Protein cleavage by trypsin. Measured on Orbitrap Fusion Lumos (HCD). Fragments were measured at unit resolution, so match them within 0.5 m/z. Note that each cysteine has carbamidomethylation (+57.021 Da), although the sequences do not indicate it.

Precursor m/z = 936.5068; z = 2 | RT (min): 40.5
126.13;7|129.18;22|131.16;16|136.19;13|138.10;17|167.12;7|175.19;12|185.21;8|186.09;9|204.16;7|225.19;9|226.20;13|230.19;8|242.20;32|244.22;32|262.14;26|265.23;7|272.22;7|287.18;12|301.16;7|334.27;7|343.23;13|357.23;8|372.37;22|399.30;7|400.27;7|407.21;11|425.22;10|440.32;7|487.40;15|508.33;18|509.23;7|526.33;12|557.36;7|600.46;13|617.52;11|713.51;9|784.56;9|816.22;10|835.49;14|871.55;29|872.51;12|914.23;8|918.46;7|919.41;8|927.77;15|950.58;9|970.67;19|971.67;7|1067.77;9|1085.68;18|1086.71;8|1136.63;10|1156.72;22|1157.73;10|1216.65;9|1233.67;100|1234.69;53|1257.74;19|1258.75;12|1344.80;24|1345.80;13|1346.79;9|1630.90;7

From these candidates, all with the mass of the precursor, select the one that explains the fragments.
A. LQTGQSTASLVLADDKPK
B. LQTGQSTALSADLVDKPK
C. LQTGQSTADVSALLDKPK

Answer C: LQTGQSTADVSALLDKPK. b and y ions with a match: 13 for A, 12 for B and 17 for C.

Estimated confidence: confident, 99%
What each peak is: y1-H2O (129.18); b2-NH3 (225.19); y2-H2O (226.20); b2 (242.20); y2 (244.22); b3 (343.23); y3 (372.37); b4 (400.27); y4 (487.40); y5 (600.46); y6 (713.51); y7 (784.56); y16++ (816.22); y8 (871.55); y8 iso1 (872.51); p-H2O++ (927.77); y9 (970.67); y9 iso1 (971.67); y10 (1085.68); y10 iso1 (1086.71); y11 (1156.72); y11 iso1 (1157.73); y12 (1257.74); y12 iso1 (1258.75); y13 (1344.80); y13 iso1 (1345.80); y16 (1630.90)